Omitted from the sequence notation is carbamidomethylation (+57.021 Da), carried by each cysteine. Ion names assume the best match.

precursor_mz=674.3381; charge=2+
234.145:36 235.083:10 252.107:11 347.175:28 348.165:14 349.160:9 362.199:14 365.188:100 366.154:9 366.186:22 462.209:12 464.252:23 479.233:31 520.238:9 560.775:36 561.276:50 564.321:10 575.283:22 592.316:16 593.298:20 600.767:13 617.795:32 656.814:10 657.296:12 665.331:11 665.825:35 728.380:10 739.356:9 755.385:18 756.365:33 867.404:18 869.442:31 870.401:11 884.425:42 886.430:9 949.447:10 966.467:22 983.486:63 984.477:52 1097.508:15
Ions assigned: 234.145: y(2) +SK, 464.252: y(4) +VM, 593.298: y(5) +E, 756.365: y(6) +Y, 869.442: y(7) +L, 560.775: y(9)++ +HN, 617.795: y(10)++ +N, 365.188: b(3) +LNH, 479.233: b(4) +N, 592.316: b(5) +L, 755.385: b(6) +Y, 884.425: b(7) +E, 983.486: b(8) +V, 347.175: y(3)-H2O, 348.165: b(3)-NH3, 462.209: b(4)-NH3, 575.283: b(5)-NH3, 867.404: b(7)-NH3, 966.467: b(8)-NH3, 1097.508: b(9)-NH3, 564.321: a(5), 665.331: precursor-H2O++, 665.825: precursor-NH3++, 252.107: int NH, 366.154: int NHN, 520.238: int NLYE, 561.276: y(9)++ iso1
Best match: LNHNLYEVMSK
P(correct): 0.99
PTMs: none | Theoretical neutral mass: 1346.6653 Da | Share of listed intensity explained: 80% | Cleavages seen: 9 of 10 | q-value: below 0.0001 | Source protein: Bridging integrator 2 (Bin2, D3Z6Q9) | Stretches of unproven order: S10-K11

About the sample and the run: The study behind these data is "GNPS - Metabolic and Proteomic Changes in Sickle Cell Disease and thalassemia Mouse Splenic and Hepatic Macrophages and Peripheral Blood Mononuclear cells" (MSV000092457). Taxon: Mus musculus. The study asks how macrophage metabolism and proteome are reprogrammed in two mouse models of beta-globin disorders: Berkeley sickle cell mice (Berk-ss) and beta-thalassemia mice (Hbbth3/+). Both are compared with background C57BL6/J mice. Spleen macrophages, liver macrophages and peripheral blood mononuclear cells were profiled by metabolomics and proteomics. Recorded for this sample: material: spleen macrophages; health: beta-thalassemia; genotype: Hbbth3/+ (heterozygous beta1/beta2 globin deletion). The proteins underwent trypsin digestion. The instrument used was timsTOF Pro 2.